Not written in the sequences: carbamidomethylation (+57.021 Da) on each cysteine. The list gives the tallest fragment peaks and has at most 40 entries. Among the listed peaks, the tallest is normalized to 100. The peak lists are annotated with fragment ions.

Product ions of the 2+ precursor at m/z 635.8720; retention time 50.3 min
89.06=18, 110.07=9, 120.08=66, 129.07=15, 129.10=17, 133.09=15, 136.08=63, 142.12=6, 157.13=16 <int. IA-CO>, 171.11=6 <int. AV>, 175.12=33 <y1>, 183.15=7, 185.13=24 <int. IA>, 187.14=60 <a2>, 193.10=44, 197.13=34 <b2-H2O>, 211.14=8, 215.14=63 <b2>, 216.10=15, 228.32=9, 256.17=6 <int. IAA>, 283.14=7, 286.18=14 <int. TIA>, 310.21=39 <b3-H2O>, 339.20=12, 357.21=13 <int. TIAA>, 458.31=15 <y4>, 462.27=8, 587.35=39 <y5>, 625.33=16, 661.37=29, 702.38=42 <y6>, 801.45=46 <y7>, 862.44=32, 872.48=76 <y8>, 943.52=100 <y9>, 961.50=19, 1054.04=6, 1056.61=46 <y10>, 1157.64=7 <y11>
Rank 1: ITIAAVDEGILR (99%)
Mods: none; Elemental formula: C56H99N15O18; Monoisotopic mass: 1269.7293 Da; Precursor error: +0.2 ppm; Bonds covered: 9 of 11; Observed mass: 1269.729 Da; Order not fixed by the main ion series: G9-L11

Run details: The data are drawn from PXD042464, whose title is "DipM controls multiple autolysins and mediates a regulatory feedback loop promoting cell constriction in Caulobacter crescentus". Sample origin: Caulobacter vibrioides. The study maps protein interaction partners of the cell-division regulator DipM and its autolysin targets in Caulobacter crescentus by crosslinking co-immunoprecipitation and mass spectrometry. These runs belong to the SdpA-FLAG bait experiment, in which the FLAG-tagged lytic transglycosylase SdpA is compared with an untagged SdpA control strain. Experimental condition: strain: NA1000 derivative; material: cells; extract: anti-FLAG co-immunoprecipitation after formaldehyde crosslinking. Digestion of the proteins employed trypsin. Instrument and fragmentation method: Q Exactive Plus, HCD.